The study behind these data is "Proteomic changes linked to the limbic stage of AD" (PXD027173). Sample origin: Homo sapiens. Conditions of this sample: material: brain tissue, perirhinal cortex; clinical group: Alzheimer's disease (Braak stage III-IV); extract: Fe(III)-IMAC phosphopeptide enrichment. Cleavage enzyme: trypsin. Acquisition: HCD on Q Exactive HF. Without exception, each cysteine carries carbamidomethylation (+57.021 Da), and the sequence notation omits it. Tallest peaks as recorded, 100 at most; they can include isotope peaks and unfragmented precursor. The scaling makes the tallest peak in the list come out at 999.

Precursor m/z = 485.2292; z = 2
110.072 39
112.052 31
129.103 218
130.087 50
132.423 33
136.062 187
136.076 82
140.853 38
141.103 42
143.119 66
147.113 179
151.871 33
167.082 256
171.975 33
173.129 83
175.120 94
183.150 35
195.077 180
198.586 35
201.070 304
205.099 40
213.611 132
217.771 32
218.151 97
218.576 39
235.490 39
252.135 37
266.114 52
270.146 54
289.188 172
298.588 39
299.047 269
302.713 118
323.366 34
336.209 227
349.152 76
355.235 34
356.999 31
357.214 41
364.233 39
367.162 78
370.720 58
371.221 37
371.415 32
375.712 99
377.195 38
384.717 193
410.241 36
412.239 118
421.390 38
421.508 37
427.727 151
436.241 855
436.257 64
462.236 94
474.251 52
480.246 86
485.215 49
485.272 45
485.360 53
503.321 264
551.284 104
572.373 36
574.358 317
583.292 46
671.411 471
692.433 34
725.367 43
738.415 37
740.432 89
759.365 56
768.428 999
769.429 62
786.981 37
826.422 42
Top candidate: MS[Phospho]PATIAAK - 99%
PTMs: phosphorylation on S2 | Precursor error: +3.7 ppm | Matched intensity: 45% | Cleavages seen: 6 of 8 | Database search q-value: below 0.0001 | Protein's organism: Homo sapiens | Measured neutral mass: 968.444 Da | Order not fixed by the main ion series: M1-S2, T5-I6
Peak assignments: y1 at 147.113, y2 at 218.151, y3 at 289.188, y5 at 503.321, y6 at 574.358, y7 at 671.411, y7++ at 336.209, b2 at 299.047, y1-H2O at 129.103, y1-NH3 at 130.087, y8-H3PO4 at 740.432, y8-H3PO4++ at 370.720, b2-H3PO4 at 201.070, b6-H3PO4 at 583.292, b8-H3PO4 at 725.367, precursor-H3PO4++ at 436.241, int(PAT-H2O) at 252.135, int(PAT) at 270.146, int(ATIA) at 357.214, y8-H3PO4++ isotope at 371.221